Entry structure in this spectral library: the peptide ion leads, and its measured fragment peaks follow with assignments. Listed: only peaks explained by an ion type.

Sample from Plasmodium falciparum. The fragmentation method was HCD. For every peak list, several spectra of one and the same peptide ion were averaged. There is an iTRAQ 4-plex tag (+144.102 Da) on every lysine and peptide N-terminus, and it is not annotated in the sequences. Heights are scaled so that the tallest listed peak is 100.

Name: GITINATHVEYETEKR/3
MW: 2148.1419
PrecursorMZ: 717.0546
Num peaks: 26
110.0716 100 immonium H
136.0761 24 immonium Y
145.1085 44 cleaved tag
175.1194 40 y1
202.1297 17 b1
209.1403 10 HV-CO internal
224.1619 7 y2++
237.1353 7 HV internal
287.2204 12 a2
315.2155 15 b2
398.2533 19 b3-H2O
416.2639 22 b3
447.3178 20 y2
467.7668 7 b8-H2O++
476.7717 12 b8++
511.3378 9 b4-H2O
529.3489 14 b4
643.3926 25 b5
667.8472 7 y9++
677.4094 10 y4
714.4294 21 b6
797.4672 17 b7-H2O
815.4781 11 b7
969.5153 15 y6
1098.5580 25 y7
1197.6260 18 y8
P(correct): 0.99